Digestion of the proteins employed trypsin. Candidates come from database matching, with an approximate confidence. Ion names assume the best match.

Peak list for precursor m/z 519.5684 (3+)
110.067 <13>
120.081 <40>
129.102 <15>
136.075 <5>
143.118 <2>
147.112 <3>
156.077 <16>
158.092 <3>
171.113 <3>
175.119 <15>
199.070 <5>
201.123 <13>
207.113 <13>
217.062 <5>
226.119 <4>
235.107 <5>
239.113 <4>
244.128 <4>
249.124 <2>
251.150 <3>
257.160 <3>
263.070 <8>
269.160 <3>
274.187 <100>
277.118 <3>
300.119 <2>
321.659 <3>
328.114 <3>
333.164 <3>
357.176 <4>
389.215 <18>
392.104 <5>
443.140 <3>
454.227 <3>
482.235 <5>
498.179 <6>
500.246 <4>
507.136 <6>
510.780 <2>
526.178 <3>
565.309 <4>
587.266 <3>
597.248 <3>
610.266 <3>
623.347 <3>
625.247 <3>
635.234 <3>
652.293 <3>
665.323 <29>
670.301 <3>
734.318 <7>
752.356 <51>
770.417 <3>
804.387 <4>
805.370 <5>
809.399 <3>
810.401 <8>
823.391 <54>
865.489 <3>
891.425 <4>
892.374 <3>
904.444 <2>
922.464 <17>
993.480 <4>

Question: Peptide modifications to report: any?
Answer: Yes, the following: oxidation on M1.

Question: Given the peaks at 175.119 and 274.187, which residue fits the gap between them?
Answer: Gap of 99.068 observed, consistent with residue mass 99.068 for valine (V).

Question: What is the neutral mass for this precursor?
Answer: Neutral mass = 3 × (m/z − 1.00728) = 1555.683 Da.

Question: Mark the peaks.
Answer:
immonium F: 120.08
int VA-CO: 143.12
y1-NH3: 158.09
int VA: 171.11
y1: 175.12
b2-CH4SO: 199.07
int SF-CO: 207.11
int SF: 235.11
int DK: 244.13
int FE-CO: 249.12
y2-NH3: 257.16
b2: 263.07
y2: 274.19
int FE: 277.12
b3-CH4SO: 328.11
y5²⁺: 333.16
y3: 389.22
b4-CH4SO: 443.14
y4-H2O: 500.25
b4: 507.14
b5: 635.23
y5: 665.32
b6-CH4SO: 670.30
y6: 752.36
y7: 823.39
b8: 892.37
y8-H2O: 904.44
y8: 922.46

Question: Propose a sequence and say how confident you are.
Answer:
1. M(ox)DEDKVASFEDVR | firm, 99%

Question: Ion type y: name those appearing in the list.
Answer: y1, y2, y3, y5, y6, y7 and y8.